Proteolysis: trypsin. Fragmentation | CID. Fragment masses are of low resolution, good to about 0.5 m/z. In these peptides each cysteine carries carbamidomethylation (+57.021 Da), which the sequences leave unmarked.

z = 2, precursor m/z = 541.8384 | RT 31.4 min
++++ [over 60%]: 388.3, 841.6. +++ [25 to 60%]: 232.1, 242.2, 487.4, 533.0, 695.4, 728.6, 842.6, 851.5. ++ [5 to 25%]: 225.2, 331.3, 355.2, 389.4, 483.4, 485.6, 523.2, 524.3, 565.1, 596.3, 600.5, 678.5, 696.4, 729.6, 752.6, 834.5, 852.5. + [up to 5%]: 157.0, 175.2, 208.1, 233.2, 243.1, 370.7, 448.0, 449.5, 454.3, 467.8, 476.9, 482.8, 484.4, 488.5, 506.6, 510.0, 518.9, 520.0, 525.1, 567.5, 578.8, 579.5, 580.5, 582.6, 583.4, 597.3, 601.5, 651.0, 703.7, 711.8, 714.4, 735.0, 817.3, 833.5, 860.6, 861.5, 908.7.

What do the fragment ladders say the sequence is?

Neutral mass 1081.662 Da (precursor m/z 541.8384, 2+).

Take water plus a proton (19.018) as the start and read the y series from the C-terminus:
y1 175.2: +156.2 = R
y2 232.1: +56.9 = G
y3 331.3: +99.2 = V
y4 388.3: +57.0 = G
y5 487.4: +99.1 = V
y6 600.5: +113.1 = L/I
y7 728.6: +128.1 = K/Q
y8 841.6: +113.0 = L/I
End of the y ladder to MH+: 241.1 = tentatively K/Q + L/I, order unknown

From the N-terminus, the b series, with one proton (1.007) as its origin:
b2 242.2: +241.2 = tentatively K/Q + L/I, order unknown
b3 355.2: +113.0 = L/I
b4 483.4: +128.2 = K/Q
b5 596.3: +112.9 = L/I
b6 695.4: +99.1 = V
b7 752.6: +57.2 = G
b8 851.5: +98.9 = V
b9 908.7: +57.2 = G
From: last b ion; to: whole peptide (MH+ - H2O); difference: 156.0 = R

Reading, N- to C-terminus: {241.2}L(K/Q)LVGVGR (unresolved stretches are given as masses). L = Leu or Ile.

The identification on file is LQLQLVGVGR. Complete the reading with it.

LQ accounts for the 241.2 gap (calc. 241.143).
Whole peptide: calculated 1081.661 Da, measured 1081.662.

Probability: 0.99
Matched peaks:
* 175.2 = y1
* 225.2 = b2-NH3
* 232.1 = y2
* 242.2 = b2
* 331.3 = y3
* 355.2 = b3
* 388.3 = y4
* 389.4 = y4 isotope
* 483.4 = b4
* 487.4 = y5
* 488.5 = y5 isotope
* 533.0 = p-H2O²⁺
* 579.5 = b5-NH3
* 596.3 = b5
* 597.3 = b5 isotope
* 600.5 = y6
* 601.5 = y6 isotope
* 678.5 = b6-NH3
* 695.4 = b6
* 696.4 = b6 isotope
* 728.6 = y7
* 729.6 = y7 isotope
* 752.6 = b7
* 833.5 = b8-H2O
* 834.5 = b8-NH3
* 841.6 = y8
* 842.6 = y8 isotope
* 851.5 = b8
* 852.5 = b8 isotope
* 908.7 = b9